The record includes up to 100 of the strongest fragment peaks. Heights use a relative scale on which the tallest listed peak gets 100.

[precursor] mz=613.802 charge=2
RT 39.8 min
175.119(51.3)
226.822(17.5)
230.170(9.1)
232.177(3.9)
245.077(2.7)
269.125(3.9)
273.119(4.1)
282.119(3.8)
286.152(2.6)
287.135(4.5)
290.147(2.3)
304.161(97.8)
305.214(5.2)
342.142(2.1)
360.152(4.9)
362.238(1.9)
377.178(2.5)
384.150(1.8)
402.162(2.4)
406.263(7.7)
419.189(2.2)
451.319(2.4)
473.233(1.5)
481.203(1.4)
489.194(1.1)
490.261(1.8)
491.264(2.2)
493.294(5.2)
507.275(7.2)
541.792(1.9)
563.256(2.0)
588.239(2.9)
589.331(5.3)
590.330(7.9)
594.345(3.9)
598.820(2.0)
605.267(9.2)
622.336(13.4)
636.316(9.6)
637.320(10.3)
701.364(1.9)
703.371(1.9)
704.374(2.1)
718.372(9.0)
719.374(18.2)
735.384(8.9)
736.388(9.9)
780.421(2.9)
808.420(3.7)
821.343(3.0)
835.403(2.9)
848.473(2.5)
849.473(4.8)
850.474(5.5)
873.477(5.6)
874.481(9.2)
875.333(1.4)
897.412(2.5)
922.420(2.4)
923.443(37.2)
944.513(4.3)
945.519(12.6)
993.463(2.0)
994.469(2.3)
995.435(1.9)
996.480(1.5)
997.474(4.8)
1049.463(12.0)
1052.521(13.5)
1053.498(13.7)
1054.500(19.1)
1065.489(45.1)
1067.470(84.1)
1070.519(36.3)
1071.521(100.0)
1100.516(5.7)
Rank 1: [+304.2071]-TSEWDER
Estimated probability: 99%
Also possible: none close
Modifications: a TMTpro tag on the N-terminus | Theoretical neutral mass: 1225.5900 Da | Cleavages seen: 6 of 6
Ion assignments: 175.119 [y(1)]; 286.152 [y(2)-H2O]; 287.135 [y(2)-NH3]; 304.161 [y(2)]; 305.214 [whole tag]; 402.162 [y(3)-NH3]; 406.263 [b(1)]; 419.189 [y(3)]; 493.294 [b(2)]; 588.239 [y(4)-NH3]; 594.345 [a(3)]; 605.267 [y(4)]; 622.336 [b(3)]; 780.421 [a(4)]; 808.420 [b(4)]; 821.343 [y(6)]; 923.443 [b(5)]
Further peaks fit a co-eluting peptide: [+304.2071]-SDEVLSDR [z=2] - 290.147 [y(2)]; 377.178 [y(3)]; 490.261 [y(4)]; 507.275 [b(2)]; 589.331 [y(5)]; 636.316 [b(3)]; 718.372 [y(6)]; 735.384 [b(4)]; 848.473 [b(5)]

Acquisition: Cleaved with trypsin. The instrument used was Orbitrap Fusion Lumos.